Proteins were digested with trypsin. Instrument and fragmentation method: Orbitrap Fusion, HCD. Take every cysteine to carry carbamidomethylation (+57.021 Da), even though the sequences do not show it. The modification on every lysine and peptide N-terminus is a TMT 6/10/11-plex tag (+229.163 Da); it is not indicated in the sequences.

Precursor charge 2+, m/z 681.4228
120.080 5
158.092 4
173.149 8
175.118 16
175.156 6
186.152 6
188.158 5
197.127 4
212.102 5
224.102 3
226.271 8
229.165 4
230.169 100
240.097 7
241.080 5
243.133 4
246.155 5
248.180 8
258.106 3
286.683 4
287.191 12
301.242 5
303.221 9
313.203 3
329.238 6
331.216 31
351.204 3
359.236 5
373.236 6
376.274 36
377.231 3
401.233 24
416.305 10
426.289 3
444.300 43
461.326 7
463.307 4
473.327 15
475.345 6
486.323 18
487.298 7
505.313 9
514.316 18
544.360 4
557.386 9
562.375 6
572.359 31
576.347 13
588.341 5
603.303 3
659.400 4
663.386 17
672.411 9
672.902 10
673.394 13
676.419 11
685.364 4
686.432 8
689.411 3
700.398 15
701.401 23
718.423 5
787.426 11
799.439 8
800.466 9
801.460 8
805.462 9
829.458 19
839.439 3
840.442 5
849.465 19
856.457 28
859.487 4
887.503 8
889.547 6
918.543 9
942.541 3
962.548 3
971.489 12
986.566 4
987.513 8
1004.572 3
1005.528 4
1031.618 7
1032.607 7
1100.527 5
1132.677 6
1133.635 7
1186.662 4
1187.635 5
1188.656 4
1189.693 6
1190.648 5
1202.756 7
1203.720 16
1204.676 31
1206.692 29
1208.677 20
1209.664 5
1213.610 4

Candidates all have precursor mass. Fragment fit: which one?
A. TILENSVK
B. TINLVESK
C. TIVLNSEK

Choice A (TILENSVK). Series b and y, matched ions: 14 for A, 7 for B and 7 for C.

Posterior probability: 99%
Fragment ions:
230.169	intact tag
444.300	b2
376.274	y1
331.216	b1
676.419	y4
416.305	a2
672.902	precursor-NH3 2+
303.221	a1
805.462	y5
557.386	b3
672.411	precursor-H2O 2+
800.466	b5
918.543	y6
686.432	b4
887.503	b6
1031.618	y7
475.345	y2
562.375	y3
986.566	b7
659.400	y4-NH3
544.360	y3-H2O
426.289	b2-H2O